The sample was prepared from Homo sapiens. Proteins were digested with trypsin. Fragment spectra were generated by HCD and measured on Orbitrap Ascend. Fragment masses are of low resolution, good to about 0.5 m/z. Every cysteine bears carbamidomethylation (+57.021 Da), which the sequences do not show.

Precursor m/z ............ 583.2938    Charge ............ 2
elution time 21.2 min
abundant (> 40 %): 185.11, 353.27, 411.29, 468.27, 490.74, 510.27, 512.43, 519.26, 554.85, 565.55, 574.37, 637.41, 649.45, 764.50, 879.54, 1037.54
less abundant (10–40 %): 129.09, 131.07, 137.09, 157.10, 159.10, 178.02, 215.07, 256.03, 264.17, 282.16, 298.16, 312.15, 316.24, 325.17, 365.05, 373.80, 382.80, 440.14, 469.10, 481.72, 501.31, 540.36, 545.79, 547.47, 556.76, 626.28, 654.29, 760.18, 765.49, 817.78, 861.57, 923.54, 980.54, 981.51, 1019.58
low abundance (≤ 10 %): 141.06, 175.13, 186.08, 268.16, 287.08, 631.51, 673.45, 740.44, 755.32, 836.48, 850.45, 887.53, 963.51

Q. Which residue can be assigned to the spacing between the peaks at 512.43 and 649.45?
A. Taking the difference yields 137.02, in agreement with histidine (H), residue mass 137.06.

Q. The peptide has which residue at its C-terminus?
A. Arginine, i.e. R.

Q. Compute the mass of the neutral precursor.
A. 1164.573 Da; that is (m/z − 1.00728) times 2.

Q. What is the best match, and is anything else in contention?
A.
  GAGTDDHTLIR(+10) (confidence 99%)

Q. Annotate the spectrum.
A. b2 at 129.09, y1 at 185.11, b3 at 186.08, b4 at 287.08, y2 at 298.16, y6^2+ at 382.80, y3 at 411.29, y8^2+ at 490.74, y4 at 512.43, y9^2+ at 519.26, y10^2+ at 554.85, precursor-H2O^2+ at 574.37, a7 at 626.28, y5 at 649.45, b7 at 654.29, b8 at 755.32, y6 at 764.50, y6 isotope at 765.49, b9-H2O at 850.45, y7 at 879.54, b10-H2O or y8-NH3 at 963.51, y8 at 980.54, b10 at 981.51, y9-H2O at 1019.58, y9 at 1037.54

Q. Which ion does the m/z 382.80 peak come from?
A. m/z 382.80 is due to y6^2+, that is, the last 6 residues (DHTLIR), charge 2+.